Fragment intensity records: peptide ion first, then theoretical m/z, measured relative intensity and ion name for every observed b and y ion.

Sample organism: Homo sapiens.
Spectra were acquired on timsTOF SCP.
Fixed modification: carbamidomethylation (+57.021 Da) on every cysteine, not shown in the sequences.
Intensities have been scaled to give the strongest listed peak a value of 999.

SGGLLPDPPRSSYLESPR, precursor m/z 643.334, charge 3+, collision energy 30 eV
315.166   310 b4+ | 359.204   500 y3+ | 428.250   764 b5+ | 644.836   643 y11++ | 702.349   265 y12++ | 750.876   999 y13++ | 807.418   749 y14++ | 851.426   674 y7+

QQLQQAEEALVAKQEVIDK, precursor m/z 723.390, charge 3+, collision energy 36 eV
257.124   999 b2+ | 262.140   379 y2+ | 370.208   240 b3+ | 375.224   791 y3+ | 430.248   619 y7++ | 465.766   737 y8++ | 474.292   59 y4+ | 498.267   561 b4+ | 571.843   807 y10++ | 603.335   523 y5+ |
607.361   395 y11++ | 671.882   465 y12++ | 697.363   433 b6+ | 731.393   246 y6+ | 736.404   657 y13++ | 771.922   486 y14++ | 826.405   475 b7+ | 835.952   566 y15++ | 859.488   481 y7+ | 930.525   427 y8+ |
955.448   59 b8+ | 956.523   502 y17++ | 1029.594   401 y9+ | 1139.569   443 b10+ | 1142.678   353 y10+

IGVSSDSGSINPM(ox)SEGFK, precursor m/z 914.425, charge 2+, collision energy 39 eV
480.245   657 y4+ | 559.272   666 b6+ | 567.277   999 y5+ | 811.365   666 y7+ | 1269.578   761 y12+

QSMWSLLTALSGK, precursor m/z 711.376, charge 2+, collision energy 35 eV
291.166   906 y3+ | 347.138   666 b3+ | 404.250   490 y4+ | 475.287   860 y5+ | 576.335   555 y6+ | 620.250   999 b5+ | 689.419   416 y7+ | 733.334   462 b6+ | 846.418   712 b7+ | 889.535   712 y9+ |
1075.615   823 y10+

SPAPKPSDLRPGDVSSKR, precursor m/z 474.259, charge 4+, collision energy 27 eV
477.278   533 y4+ | 557.820   999 y10++ | 573.817   277 b11++ | 615.333   538 y11++ | 659.841   410 b13++ | 707.376   518 y13++ | 748.395   154 y7+ | 771.423   563 y14++ | 845.448   328 y8+

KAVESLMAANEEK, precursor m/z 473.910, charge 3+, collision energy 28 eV
276.155   472 y2+ | 331.161   511 y6++ | 405.198   619 y3+ | 519.241   581 y4+ | 590.278   681 y5+ | 628.366   194 b6+ | 646.314   589 y12++ | 661.315   999 y6+ | 792.356   891 y7+

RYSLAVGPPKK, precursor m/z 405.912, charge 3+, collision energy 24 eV
407.204   84 b3+ | 469.313   915 y4+ | 520.288   831 b4+ | 526.335   738 y5+ | 591.325   541 b5+ | 625.403   999 y6+ | 690.393   570 b6+

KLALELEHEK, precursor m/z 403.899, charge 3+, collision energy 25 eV
413.214   365 y3+ | 426.307   751 b4+ | 484.756   999 y8++ | 542.257   525 y4+ | 555.350   401 b5+ | 655.341   759 y5+ | 897.468   700 y7+